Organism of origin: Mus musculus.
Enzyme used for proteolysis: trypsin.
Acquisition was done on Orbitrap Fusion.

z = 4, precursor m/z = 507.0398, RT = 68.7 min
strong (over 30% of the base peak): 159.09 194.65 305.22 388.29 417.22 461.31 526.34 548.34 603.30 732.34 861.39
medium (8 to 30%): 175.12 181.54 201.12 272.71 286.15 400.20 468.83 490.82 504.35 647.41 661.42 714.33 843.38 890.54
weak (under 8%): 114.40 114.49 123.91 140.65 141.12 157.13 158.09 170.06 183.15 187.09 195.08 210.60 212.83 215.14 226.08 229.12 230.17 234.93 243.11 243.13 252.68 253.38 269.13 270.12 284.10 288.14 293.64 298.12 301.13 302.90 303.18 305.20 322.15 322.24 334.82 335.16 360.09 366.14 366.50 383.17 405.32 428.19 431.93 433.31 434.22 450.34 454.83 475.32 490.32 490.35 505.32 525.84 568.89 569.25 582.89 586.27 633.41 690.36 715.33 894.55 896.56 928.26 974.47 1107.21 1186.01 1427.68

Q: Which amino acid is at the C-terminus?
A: The residue is arginine (R).

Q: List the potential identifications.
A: AK[TMTpro]K[TMTpro]DLEEWNQR (confident)

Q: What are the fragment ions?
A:
  158.09 y(1)-NH3
  159.09 Imm-W
  175.12 y(1)
  201.12 internal DL-CO
  215.14 internal LE-CO
  229.12 internal DL
  243.11 internal NQ
  243.13 internal LE
  252.68 b(2)²⁺
  286.15 y(2)-NH3
  293.64 y(4)-NH3²⁺
  301.13 internal WN
  303.18 y(2)
  305.22 cleaved tag
  400.20 y(3)-NH3
  417.22 y(3)
  468.83 b(3)²⁺
  504.35 b(2)
  526.34 b(4)²⁺
  548.34 internal K[TMTpro]D
  582.89 b(5)²⁺
  586.27 y(4)-NH3
  603.30 y(4)
  647.41 b(6)²⁺
  661.42 internal K[TMTpro]DL
  714.33 y(5)-H2O
  732.34 y(5)
  843.38 y(6)-H2O
  861.39 y(6)
  974.47 y(7)

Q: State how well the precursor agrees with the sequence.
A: The calculated m/z is 507.0398, so the error is 0.0 ppm.

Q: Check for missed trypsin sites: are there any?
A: 2 found, after K2 and K3.

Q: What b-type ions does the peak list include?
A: b2, b3, b4, b5 and b6.

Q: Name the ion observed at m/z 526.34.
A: m/z 526.34 represents b(4)²⁺, namely the first 4 residues (AKKD), charge 2+.